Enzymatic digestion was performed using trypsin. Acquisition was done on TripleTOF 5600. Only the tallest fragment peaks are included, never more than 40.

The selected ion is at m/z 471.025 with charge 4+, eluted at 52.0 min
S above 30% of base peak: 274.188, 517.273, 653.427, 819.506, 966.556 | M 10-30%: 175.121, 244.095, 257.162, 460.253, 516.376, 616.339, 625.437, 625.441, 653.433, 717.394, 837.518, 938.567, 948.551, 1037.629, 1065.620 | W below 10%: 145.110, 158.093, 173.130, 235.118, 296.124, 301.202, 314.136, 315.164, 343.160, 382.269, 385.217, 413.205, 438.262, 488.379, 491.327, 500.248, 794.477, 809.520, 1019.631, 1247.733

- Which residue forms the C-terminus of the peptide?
  Arginine, written R.

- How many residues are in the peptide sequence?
  Peptide length = 15 residues.

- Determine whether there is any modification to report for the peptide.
  Yes, an iTRAQ 4-plex tag on the N-terminus and an iTRAQ 4-plex tag on K2.

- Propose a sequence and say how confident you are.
  1) (itraq4)-VK(itraq4)HPSEVVTVGGEVR: secure

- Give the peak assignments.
  145.110 whole tag; 158.093 y1-NH3; 175.121 y1; 235.118 int HP; 244.095 int GGE; 257.162 y2-NH3; 274.188 y2; 296.124 int PSE-H2O; 314.136 int PSE; 315.164 int TVGG; 343.160 int VGGE; 385.217 y3-H2O; 413.205 int PSEV; 460.253 y4; 488.379 a2; 500.248 y5-NH3; 516.376 b2; 517.273 y5; 616.339 y6; 625.437 a3; 653.433 b3; 717.394 y7; 809.520 a5; 819.506 b5-H2O; 837.518 b5; 938.567 a6; 948.551 b6-H2O; 966.556 b6; 1037.629 a7; 1065.620 b7; 1247.733 b9-H2O

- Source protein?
  30S ribosomal protein S1 (DN052_02460, A0A2W1K5E4), residues 237 to 251 (not unique: other genes encoding it, 1).

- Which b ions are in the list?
  b2, b3, b5, b6 and b7.